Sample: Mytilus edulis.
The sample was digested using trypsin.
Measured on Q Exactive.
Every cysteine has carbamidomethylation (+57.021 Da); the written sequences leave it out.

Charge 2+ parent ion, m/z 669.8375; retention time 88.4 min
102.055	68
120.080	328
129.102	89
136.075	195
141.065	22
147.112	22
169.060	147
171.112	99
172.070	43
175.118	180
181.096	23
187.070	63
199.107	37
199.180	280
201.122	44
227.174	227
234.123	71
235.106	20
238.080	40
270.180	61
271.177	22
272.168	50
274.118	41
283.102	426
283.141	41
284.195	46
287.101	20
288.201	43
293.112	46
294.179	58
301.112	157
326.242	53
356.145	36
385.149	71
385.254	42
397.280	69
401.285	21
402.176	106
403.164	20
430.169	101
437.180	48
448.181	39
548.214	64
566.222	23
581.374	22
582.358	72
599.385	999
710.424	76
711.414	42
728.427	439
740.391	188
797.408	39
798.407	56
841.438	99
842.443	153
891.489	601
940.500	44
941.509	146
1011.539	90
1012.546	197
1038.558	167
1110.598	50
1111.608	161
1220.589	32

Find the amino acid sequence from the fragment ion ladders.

The precursor's neutral mass is 1337.660 Da, given m/z 669.8375 and charge 2+.

y-ion ladder, read starting at the C-terminus, from H2O plus a proton (19.018):
y1 175.118: +156.100 = R
y2 288.201: +113.083 = L/I
y3 401.285: +113.084 = L/I
y5 599.385: +198.100 = a gap (could be P + T, in either order)
y6 728.427: +129.042 = E
y7 891.489: +163.062 = Y
y8 1038.558: +147.069 = F
Taking the last y ion from MH+ leaves 300.11 = a gap (could be H + Y, or N + W, in either order)

The b-ion series, read from the N-terminus, with a start of 1.007 (one proton):
b ion 187.070: +186.063 = a gap (could be W, or A + D, or E + G, in either order)
b ion 301.112: +114.042 = N
b ion 448.181: +147.069 = F

So far the sequence reads (186.063 Da)NFYE(198.100 Da)LLR, with masses in place of the unread parts. Leu and Ile weigh the same, so both are written L.

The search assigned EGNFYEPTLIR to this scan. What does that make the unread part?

The gap of 186.063 is EG, calculated 186.064.
The gap of 198.100 is PT, calculated 198.100.
The whole peptide comes to 1337.662 Da, against 1337.660 measured.

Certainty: very strong
Interpreted peaks: 175.118 y1; 288.201 y2; 401.285 y3; 599.385 y5; 728.427 y6; 891.489 y7; 1038.558 y8; 187.070 b2; 301.112 b3; 448.181 b4; 271.177 y2-NH3; 581.374 y5-H2O; 582.358 y5-NH3; 169.060 b2-H2O; 283.102 b3-H2O; 430.169 b4-H2O; 102.055 a1; 171.112 internal PT-CO; 172.070 internal GN; 181.096 internal PT-H2O; 199.107 internal PT; 293.112 internal YE; 120.080 immonium F; 136.075 immonium Y
Probable second peptide in the scan: LIVAVTPEEIPR [z=2] - 227.174 b2; 272.168 y2; 326.242 b3; 385.254 y3; 397.280 b4; 740.391 y6; 841.438 y7; 940.500 y8; 1011.539 y9